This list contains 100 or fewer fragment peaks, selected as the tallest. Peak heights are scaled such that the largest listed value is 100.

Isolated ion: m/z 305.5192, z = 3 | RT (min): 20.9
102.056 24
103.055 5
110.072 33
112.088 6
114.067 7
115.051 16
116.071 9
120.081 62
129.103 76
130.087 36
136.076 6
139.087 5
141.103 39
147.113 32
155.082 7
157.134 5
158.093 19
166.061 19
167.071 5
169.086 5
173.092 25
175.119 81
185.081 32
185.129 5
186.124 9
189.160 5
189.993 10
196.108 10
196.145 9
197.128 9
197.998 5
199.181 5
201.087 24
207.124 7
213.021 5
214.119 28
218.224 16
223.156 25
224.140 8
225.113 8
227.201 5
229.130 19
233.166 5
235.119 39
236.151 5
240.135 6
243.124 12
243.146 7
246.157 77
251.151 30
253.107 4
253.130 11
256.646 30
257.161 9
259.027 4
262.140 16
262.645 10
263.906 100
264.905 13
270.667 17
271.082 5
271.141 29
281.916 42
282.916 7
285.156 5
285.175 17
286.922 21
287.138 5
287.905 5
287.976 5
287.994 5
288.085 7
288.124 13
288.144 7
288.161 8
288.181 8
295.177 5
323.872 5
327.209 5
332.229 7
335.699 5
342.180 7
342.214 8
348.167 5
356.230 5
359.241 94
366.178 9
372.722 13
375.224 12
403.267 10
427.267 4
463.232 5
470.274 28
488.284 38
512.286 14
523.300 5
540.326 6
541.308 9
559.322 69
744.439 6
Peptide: QVKAELAR [confident]
Bonds covered: 5 of 7; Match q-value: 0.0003; From protein: N-terminal kinase-like protein (SCYL1, Q96KG9); Organism: Homo sapiens; Measured neutral mass: 913.536 Da; Order taken from the database: Q1-K3
Annotated peaks: 175.119 [y1]; 246.157 [y2]; 359.241 [y3]; 488.284 [y4]; 559.322 [y5]; 356.230 [b3]; 427.267 [b4]; 158.093 [y1-NH3]; 229.130 [y2-NH3]; 342.214 [y3-NH3]; 470.274 [y4-H2O]; 541.308 [y5-H2O]; 335.699 [y6-NH3++]; 102.056 [imm(E)]; 112.088 [imm(R-NH3)]

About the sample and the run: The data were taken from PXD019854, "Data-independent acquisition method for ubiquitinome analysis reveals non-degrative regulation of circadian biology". The biological source of the sample is Homo sapiens. Recorded for this sample: strain: U2OS; material: cells; treatment: MG132 (proteasome inhibitor); dose: 10 µM; time: 4 h; medium: DMEM with 10% fetal bovine serum; extract: diGly (K-ε-GG) antibody enrichment; fraction: pool P2. The peptides come from proteins digested with trypsin. MS/MS on Q Exactive, fragmentation by HCD.